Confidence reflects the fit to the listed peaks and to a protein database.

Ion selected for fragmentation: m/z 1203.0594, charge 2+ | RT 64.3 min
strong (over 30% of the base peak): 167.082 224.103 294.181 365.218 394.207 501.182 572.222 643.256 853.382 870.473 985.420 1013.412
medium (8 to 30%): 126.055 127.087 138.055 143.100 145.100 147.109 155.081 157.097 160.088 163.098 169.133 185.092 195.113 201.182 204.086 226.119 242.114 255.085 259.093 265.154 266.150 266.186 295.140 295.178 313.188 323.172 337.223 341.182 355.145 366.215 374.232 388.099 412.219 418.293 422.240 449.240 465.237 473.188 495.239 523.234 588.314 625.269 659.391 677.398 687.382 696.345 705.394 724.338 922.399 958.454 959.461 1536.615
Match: [iTRAQ8plex]-C[Carbamidomethyl]C[Carbamidomethyl]VEC[Carbamidomethyl]PPC[Carbamidomethyl]PAPPVAGPSVF
Confidence in the match: moderate
Alternative assignments: none in contention
Peak annotations:
224.103,int. GPS-H2O
226.119,int. AGP
242.114,int. GPS
265.154,y2
266.150,int. PAP
294.181,int. PPV
341.182,int. GPSV
355.145,int. C[Carbamidomethyl]PP
365.218,int. APPV
422.240,int. PPVAG
449.240,y4
465.237,b1
523.234,int. PPC[Carbamidomethyl]PA
625.269,b2
696.345,a3
724.338,b3
853.382,b4
870.473,y9
985.420,a5
1013.412,b5

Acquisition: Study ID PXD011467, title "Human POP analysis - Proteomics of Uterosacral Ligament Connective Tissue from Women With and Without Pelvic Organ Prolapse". Sample species: Homo sapiens. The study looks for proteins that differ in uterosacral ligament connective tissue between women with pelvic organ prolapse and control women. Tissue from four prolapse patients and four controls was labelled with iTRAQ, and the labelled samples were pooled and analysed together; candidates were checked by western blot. Recorded for this sample: material: uterosacral ligament connective tissue. Proteins were proteolysed with trypsin. The peptides were measured on Q Exactive.